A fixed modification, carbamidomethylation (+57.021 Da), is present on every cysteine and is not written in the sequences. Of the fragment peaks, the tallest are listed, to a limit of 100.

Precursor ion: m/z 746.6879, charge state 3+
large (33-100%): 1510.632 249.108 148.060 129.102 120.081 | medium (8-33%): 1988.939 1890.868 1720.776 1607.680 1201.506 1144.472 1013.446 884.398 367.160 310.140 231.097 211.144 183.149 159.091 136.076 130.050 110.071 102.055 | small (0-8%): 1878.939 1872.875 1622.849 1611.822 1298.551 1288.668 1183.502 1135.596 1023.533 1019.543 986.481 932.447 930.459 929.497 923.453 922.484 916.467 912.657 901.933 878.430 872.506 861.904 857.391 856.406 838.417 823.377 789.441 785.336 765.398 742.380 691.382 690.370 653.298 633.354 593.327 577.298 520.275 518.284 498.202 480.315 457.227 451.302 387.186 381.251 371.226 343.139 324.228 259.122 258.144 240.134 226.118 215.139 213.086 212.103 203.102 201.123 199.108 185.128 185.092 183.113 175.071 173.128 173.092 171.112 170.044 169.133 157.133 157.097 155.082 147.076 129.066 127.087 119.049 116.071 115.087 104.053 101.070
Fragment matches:
148.060  y1
249.108  y2
518.284  y5
175.071  b2
785.336  b6
884.398  b7
1013.446  b8
1144.472  b9
1201.506  b10
1298.551  b11
1510.632  b13
1607.680  b14
1720.776  b15
1890.868  b17
130.050  y1-H2O
231.097  y2-H2O
387.186  y4-H2O
922.484  y9-H2O
1019.543  y10-H2O
930.459  y17-H2O++
343.139  b3-H2O
1183.502  b10-H2O
1872.875  b17-H2O
986.481  b18-H2O++
147.076  a2
856.406  a7
127.087  internal-GP-CO
129.102  internal-GV-CO
155.082  internal-GP
157.097  internal-GV
171.112  internal-LG
173.128  internal-VT-CO
183.113  internal-VT-H2O
183.149  internal-PI-CO
185.092  internal-PD-CO
201.123  internal-VT
211.144  internal-PI
213.086  internal-PD
240.134  internal-GVT-H2O
258.144  internal-GVT
310.140  internal-PPD
324.228  internal-PIL
367.160  internal-GPPD
371.226  internal-LGVT
381.251  internal-PILG
480.315  internal-PILGV
520.275  internal-PPDPI
593.327  internal-PDPILG
102.055  imm E
104.053  imm M
110.071  imm H
159.091  imm W
Interpretation: SSWWTHVEMGPPDPILGVTE
Assignment confidence: confident, 99%
Modified residues: none; Formula: C102H148N24O31S; Calculated monoisotopic mass: 2237.0463 Da; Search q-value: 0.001; Protein match: Aspartate aminotransferase, mitochondrial (Got2, P05202); Observed mass: 2237.042 Da; Stretches of unproven order: W3-H6, P12-D13, L16-G17

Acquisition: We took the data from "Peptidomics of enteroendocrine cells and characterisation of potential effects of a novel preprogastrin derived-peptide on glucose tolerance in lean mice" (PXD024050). Species of origin: Mus musculus. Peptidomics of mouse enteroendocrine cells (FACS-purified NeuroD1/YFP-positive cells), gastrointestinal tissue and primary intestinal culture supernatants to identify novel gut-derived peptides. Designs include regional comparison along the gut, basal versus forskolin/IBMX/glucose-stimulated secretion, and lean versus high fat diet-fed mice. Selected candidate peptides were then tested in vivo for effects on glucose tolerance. Prep note: protease digestion skipped. Instrument used: Q Exactive.